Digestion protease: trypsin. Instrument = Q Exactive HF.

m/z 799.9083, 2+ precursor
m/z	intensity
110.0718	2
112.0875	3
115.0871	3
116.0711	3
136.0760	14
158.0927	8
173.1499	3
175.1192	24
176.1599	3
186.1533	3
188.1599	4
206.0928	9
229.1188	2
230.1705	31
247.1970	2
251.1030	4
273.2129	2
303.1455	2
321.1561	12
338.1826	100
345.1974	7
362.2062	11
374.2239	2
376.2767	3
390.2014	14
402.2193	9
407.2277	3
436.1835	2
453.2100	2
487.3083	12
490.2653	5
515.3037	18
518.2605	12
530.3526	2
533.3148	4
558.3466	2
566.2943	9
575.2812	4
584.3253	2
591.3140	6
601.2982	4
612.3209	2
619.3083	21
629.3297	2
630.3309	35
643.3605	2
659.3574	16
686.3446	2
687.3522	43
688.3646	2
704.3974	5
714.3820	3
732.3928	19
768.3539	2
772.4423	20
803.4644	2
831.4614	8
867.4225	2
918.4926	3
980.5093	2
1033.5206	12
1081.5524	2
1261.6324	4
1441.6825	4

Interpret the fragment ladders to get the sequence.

For precursor m/z 799.9083 and charge 2+: neutral mass 1597.802 Da.

Stepping through the y ions from the C-terminus, beginning from water plus a proton (19.018):
y1 175.1192: +156.1014 = R
y2 338.1826: +163.0634 = Y
y3 453.2100: +115.0274 = D
y4 566.2943: +113.0843 = L/I
y6 768.3539: +202.0596 = a gap consistent with A + M, or D + S
y7 867.4225: +99.0686 = V
y8 980.5093: +113.0868 = L/I
y9 1081.5524: +101.0431 = T
Interval from the last y ion to the full peptide (MH+): 517.26 = a gap consistent with C(+57.02) + Q, after taking off the terminal +229.16

b ladder (N-terminus first), start = proton (1.007):
b1 390.2014: +389.1941 = C(+57.02) with the terminal +229.16
b2 518.2605: +128.0591 = Q
b3 619.3083: +101.0478 = T
b4 732.3928: +113.0845 = L/I
b5 831.4614: +99.0686 = V
b6 918.4926: +87.0312 = S
b7 1033.5206: +115.0280 = D
b9 1261.6324: +228.1118 = a gap consistent with D + L/I, or E + V, or M + P
Delta mass, final b ion to full peptide (MH+ minus water): 319.17 = a gap consistent with R + Y

It matches [TMT6plex]-C[Carbamidomethyl]QTLVSDIDYR, which is 1597.797 Da by calculation. The masses do not tell L from I, so that choice is not read from the ladders.

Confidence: almost certain, 99%
Matched peaks: y1 = 175.12, y2 = 338.18, y3 = 453.21, y4 = 566.29, y6 = 768.35, y7 = 867.42, y8 = 980.51, y9 = 1081.55, b1 = 390.20, b2 = 518.26, b3 = 619.31, b4 = 732.39, b5 = 831.46, b6 = 918.49, b7 = 1033.52, b9 = 1261.63, y1-NH3 = 158.09, y2-NH3 = 321.16, y3-NH3 = 436.18, b3-H2O = 601.30, b4-H2O = 714.38, a1 = 362.21, a2 = 490.27, a3 = 591.31, a4 = 704.40, a5 = 803.46, int(DI) = 229.12, Imm-R-NH3 = 112.09, Imm-Y = 136.08, intact tag = 230.17